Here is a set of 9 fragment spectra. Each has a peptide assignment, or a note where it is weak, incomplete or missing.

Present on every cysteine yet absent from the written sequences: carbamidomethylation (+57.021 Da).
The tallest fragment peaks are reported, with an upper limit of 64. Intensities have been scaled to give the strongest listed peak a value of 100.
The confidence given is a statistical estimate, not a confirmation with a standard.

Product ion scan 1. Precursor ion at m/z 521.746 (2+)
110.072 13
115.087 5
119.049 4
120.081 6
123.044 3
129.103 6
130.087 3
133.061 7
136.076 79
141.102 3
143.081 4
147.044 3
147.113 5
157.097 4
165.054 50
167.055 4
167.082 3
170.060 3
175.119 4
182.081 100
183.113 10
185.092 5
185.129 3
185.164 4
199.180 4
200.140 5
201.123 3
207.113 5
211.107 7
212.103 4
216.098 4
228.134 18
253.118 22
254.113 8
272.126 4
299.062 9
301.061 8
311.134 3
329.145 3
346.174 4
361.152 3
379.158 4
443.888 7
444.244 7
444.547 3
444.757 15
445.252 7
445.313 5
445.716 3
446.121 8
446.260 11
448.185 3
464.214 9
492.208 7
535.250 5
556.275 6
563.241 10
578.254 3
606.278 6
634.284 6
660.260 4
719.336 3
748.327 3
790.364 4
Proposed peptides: {"AT[Phospho]RVANPAY": "98%"}
Ions assigned: 136.076 imm(Y) | 182.081 y1 | 253.118 y2 | 464.214 y4 | 535.250 y5 | 790.364 b7

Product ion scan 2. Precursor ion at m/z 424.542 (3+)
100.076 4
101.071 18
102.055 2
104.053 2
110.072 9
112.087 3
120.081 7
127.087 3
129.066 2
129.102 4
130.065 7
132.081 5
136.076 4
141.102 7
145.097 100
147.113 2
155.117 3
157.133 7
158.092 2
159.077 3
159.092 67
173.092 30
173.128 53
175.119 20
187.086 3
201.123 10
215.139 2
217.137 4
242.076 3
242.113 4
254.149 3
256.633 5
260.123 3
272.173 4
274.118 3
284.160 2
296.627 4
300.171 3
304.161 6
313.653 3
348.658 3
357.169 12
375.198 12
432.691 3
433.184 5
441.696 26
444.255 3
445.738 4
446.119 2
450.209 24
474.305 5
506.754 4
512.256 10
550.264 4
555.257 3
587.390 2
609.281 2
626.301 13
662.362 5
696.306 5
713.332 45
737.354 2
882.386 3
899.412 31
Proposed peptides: {"EELWSKRS[Phospho]R with an M+1 precursor": "95%"}
Ions assigned: 102.055 a1 | 112.087 imm(R-NH3) | 158.092 y1-NH3 | 159.092 imm(W) | 175.119 y1 | 313.653 y4(2+) | 348.658 y5-NH3(2+) | 357.169 y5(2+) | 441.696 y6-NH3(2+) | 450.209 y6(2+) | 506.754 y7(2+) | 609.281 y4-NH3 | 626.301 y4 | 696.306 y5-NH3 | 713.332 y5 | 882.386 y6-NH3 | 899.412 y6

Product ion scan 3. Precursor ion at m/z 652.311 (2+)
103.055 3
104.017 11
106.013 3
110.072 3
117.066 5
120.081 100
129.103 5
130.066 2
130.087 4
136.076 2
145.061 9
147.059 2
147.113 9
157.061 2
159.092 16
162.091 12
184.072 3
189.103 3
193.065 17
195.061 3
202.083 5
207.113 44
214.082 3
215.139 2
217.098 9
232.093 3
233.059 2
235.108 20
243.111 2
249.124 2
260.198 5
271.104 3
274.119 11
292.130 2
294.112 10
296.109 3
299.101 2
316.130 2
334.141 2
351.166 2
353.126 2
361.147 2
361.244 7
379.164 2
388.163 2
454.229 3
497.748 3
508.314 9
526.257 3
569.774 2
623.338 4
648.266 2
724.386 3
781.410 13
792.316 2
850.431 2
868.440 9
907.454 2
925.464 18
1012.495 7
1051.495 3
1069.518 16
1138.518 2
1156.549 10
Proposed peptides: no reliable match

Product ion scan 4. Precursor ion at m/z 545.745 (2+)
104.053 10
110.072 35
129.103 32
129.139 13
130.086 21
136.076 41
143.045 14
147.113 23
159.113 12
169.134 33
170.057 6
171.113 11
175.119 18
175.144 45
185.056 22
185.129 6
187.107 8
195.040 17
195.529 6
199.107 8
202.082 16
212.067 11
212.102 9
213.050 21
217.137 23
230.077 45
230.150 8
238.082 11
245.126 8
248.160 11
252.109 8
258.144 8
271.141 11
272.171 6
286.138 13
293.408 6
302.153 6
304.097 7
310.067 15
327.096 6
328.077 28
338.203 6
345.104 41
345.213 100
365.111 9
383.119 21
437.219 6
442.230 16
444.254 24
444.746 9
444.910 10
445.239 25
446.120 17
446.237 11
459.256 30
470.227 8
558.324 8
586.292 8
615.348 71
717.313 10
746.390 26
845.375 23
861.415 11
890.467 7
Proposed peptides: not identified

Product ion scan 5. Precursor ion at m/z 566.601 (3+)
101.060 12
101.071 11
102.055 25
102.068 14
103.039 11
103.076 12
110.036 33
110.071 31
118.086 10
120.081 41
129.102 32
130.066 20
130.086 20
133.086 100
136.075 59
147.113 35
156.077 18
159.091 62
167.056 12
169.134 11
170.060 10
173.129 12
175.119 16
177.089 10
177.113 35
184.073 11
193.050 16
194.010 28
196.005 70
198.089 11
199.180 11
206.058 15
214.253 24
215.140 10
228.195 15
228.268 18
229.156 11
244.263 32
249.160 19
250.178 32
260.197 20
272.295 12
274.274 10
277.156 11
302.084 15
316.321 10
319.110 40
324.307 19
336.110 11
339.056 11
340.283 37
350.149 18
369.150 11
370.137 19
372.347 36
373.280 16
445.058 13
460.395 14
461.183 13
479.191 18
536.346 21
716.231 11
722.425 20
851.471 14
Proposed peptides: {"[Acetyl]-EFY[Phospho]KHFWYLIK with an M+2 precursor": "95%"}
Ions assigned: 102.055 imm(E) | 110.071 imm(H) | 120.081 imm(F) | 129.102 y1-H2O | 130.086 y1-NH3 | 136.075 imm(Y) | 147.113 y1 | 159.091 imm(W) | 260.197 y2 | 373.280 y3 | 536.346 y4 | 722.425 y5

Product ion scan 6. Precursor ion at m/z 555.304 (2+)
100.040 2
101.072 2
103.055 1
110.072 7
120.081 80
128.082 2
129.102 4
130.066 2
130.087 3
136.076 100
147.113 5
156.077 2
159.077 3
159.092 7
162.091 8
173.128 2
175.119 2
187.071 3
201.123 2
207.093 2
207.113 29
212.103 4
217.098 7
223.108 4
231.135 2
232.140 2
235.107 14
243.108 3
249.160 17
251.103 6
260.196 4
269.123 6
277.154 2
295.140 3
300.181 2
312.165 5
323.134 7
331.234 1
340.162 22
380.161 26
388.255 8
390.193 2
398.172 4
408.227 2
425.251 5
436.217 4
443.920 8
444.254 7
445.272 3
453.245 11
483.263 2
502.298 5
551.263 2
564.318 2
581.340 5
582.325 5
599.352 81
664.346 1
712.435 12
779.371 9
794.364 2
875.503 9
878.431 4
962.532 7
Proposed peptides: {"T[Phospho]KKAPNQLK with an M+2 precursor": "99%"}
Ions assigned: 101.072 imm(Q) | 129.102 y1-H2O | 130.087 y1-NH3 | 147.113 y1 | 260.196 y2 | 295.140 b5-NH3(2+) | 300.181 y5(2+) | 388.255 y3 | 502.298 y4 | 582.325 y5-NH3 | 599.352 y5

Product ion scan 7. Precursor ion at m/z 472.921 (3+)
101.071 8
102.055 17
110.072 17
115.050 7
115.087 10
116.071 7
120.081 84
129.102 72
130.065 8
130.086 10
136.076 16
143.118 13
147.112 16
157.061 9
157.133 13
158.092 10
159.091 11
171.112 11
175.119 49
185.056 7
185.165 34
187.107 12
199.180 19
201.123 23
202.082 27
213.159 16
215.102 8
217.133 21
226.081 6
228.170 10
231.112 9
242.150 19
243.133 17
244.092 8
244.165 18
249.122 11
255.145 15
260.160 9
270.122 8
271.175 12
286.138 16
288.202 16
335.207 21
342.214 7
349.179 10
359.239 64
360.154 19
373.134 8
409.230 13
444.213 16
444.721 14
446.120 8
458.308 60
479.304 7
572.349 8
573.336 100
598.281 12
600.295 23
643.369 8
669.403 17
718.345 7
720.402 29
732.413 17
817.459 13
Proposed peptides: {"KLLY[Phospho]PFDAVLR with an M+2 precursor": "98%"}
Ions assigned: 120.081 imm(F) | 136.076 imm(Y) | 158.092 y1-NH3 | 175.119 y1 | 271.175 y2-NH3 | 286.138 int(DAV) | 288.202 y2 | 360.154 int(PFD) | 409.230 y7(2+) | 458.308 y4 | 573.336 y5 | 720.402 y6 | 817.459 y7

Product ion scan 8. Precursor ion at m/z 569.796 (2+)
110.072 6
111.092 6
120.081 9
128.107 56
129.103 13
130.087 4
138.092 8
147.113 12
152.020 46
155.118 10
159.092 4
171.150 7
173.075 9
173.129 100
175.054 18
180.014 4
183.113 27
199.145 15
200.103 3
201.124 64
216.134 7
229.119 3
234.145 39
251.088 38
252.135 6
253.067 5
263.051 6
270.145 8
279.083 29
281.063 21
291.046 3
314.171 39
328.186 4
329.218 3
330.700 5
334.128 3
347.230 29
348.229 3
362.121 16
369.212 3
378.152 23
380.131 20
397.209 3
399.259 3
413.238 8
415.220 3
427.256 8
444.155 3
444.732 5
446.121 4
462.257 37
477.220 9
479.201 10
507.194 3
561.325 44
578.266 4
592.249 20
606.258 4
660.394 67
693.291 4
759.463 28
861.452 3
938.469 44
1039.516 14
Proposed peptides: no reliable match

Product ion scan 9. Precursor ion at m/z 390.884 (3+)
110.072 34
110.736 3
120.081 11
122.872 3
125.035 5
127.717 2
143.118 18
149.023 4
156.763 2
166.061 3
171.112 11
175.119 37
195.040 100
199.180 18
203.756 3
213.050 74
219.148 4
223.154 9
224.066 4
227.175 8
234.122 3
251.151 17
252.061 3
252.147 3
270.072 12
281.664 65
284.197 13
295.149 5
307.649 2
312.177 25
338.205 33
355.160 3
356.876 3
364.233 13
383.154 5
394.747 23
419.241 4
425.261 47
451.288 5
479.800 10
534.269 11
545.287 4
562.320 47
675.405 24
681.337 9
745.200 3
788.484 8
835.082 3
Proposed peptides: none found

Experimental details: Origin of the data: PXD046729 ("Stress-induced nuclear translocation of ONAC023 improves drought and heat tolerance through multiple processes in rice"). The material is from Oryza sativa. The study asks how the rice NAC transcription factor ONAC023 is moved into the nucleus under drought and heat stress. Anti-FLAG immunoprecipitation followed by mass spectrometry was done on seedlings of a line overexpressing FLAG-tagged ONAC023 and on wild-type seedlings, after drought or heat stress, in two repeats, to find interacting proteins. The spectra were recorded on LTQ Orbitrap Velos.